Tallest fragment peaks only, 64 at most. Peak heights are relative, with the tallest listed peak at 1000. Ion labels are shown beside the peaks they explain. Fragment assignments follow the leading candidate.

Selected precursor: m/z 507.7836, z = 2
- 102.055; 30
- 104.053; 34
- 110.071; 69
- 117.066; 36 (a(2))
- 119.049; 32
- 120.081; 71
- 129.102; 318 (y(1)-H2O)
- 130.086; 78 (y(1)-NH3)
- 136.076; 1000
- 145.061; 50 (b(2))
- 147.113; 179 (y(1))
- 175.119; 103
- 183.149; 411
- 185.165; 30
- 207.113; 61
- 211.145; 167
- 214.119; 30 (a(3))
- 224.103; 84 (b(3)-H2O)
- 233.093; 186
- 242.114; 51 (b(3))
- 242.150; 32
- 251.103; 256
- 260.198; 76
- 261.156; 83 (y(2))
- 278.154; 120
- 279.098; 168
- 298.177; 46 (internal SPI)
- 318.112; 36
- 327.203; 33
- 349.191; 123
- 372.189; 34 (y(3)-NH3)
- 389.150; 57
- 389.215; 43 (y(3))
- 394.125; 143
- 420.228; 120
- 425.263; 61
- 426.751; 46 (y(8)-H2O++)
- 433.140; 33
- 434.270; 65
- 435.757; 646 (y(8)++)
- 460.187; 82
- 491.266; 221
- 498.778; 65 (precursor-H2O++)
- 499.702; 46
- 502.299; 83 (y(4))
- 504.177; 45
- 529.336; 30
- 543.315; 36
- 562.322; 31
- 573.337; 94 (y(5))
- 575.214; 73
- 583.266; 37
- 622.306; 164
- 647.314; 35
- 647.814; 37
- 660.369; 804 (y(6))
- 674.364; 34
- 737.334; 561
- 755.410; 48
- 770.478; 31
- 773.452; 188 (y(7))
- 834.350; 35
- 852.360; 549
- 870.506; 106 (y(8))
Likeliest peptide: GSPISALQNK (almost certain)
Mods: none; Elemental formula: C43H75N13O15; Monoisotopic mass: 1013.5506 Da; Mass error: +2.1 ppm; Matched intensity: 35%; Neutral mass: 1013.553 Da
Probably mixed in: YDDMAAAMK (2+, m/z 508.22): y(2) 278.154, b(2) 279.098, y(3) 349.191, b(3) 394.125, y(4) 420.228, y(5) 491.266, y(6) 622.306, y(7) 737.334, y(8) 852.360

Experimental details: organism=Cricetulus griseus. Sample conditions: strain: CHO-K1GS (non-antibody producing); material: cell pellet; medium: CD FortiCHO with 4 mM L-glutamine; treatment: cycloheximide before harvest; dose: 100 µg/ml for 5 min; time: 96 h (exponential phase). Protein cleavage by trypsin. MS2 spectra: HCD, acquired on Orbitrap Eclipse.